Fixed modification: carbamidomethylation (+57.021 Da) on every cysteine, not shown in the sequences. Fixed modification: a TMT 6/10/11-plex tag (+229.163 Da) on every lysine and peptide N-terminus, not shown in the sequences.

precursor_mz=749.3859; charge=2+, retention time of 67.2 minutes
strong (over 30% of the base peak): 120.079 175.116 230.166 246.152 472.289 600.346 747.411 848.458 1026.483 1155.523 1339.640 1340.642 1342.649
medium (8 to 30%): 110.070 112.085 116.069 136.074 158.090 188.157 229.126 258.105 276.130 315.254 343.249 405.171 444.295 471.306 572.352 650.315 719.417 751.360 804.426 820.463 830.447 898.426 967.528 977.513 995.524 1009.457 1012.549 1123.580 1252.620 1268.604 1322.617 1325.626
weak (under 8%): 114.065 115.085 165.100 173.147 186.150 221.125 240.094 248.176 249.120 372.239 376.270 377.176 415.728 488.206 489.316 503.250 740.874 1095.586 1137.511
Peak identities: y1+ +R (175.12), y2+ +A (246.15), y4+ +QE (503.25), y5+ +F (650.32), y6+ +T (751.36), y7+ +F (898.43), y8+ +Q (1026.48), y9+ +E (1155.52), b1+ +L (343.25), b2+ +E (472.29), b3+ +Q (600.35), b4+ +F (747.41), b5+ +T (848.46), b6+ +F (995.52), b7+ +Q (1123.58), b8+ +E (1252.62), y1-NH3+ (158.09), y2-NH3+ (229.13), y8-NH3+ (1009.46), y9-H2O+ (1137.51), b5-H2O+ (830.45), b6-H2O+ (977.51), a1+ (315.25), a2+ (444.30), a3+ (572.35), a4+ (719.42), a5+ (820.46), a6+ (967.53), a7+ (1095.59), p-NH3++ (740.87), int. FT-CO (221.13), int. EQ-H2O (240.09), int. FT (249.12), int. EQ (258.11), int. QF (276.13), int. QFT (377.18), int. EQF (405.17), imm(R-NH3) (112.09), imm(F) (120.08), tag ion (230.17)
Candidate: LEQFTFQEAR (high)
Modified residues: only the fixed ones
Chemical formula: C65[13C]4H105N16[15N]O20
Calculated mass: 1496.7826 Da
Precursor error: -16.9 ppm
Cleavages seen: 9 of 9
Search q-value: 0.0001
From protein: Aggrecan core protein (Acan, Q61282)
Order taken from the database: none

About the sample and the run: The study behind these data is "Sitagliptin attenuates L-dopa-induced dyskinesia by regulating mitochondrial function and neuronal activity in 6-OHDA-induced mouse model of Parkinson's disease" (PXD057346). Taxon: Mus musculus. Striatal proteins digested on S-Trap with trypsin/LysC, TMT 11-plex labelled, pooled, high-pH reversed-phase fractionated into 24 fractions; nanoLC on C18 with Orbitrap Exploris 240 plus FAIMS Pro (CV -45/-60), HCD MS/MS. Protease: trypsin. The instrument in this experiment was Orbitrap Exploris 240; ions were fragmented by HCD.